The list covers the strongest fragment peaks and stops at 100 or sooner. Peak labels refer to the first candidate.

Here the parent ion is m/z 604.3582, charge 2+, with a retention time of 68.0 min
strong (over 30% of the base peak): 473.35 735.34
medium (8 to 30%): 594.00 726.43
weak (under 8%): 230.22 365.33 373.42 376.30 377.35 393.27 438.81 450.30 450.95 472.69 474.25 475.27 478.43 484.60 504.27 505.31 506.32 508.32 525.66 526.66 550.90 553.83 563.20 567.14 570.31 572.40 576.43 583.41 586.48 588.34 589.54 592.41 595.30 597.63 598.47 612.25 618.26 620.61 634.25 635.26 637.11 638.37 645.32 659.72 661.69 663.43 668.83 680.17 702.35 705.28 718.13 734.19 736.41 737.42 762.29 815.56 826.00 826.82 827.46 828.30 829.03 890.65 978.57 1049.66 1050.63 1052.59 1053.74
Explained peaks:
376.30	y1 +K[+229.1629]
473.35	y2 +P
588.34	y3 +D
702.35	y5 +GG
815.56	y6 +I
393.27	b1 +[+229.1629]-Y
506.32	b2 +I
735.34	b5 +GGD
592.41	a4
377.35	y1 isotope
474.25	y2 isotope
736.41	b5 isotope
Proposed peptide: [+229.1629]-YIGGDPK[+229.1629]
Posterior probability: 0.98
Mods: a TMT 6/10/11-plex tag on the N-terminus and a TMT 6/10/11-plex tag on K7
Calculated monoisotopic mass: 1206.7014 Da
Precursor mass error: +0.4 ppm
Backbone bonds with an ion: 5 of 6
Taxon: Paratrimastix pyriformis
Neutral mass: 1206.702 Da

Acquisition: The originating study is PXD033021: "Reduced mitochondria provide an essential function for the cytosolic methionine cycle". Species of origin: Paratrimastix pyriformis. Sample details: material: cells; tmt channels: differential centrifugation subcellular fractions (LOPIT). Digestion enzyme: trypsin. The peptide ions were fragmented by CID; the mass spectrometer was Orbitrap Fusion. Fragments were measured at unit resolution, so match them within 0.5 m/z.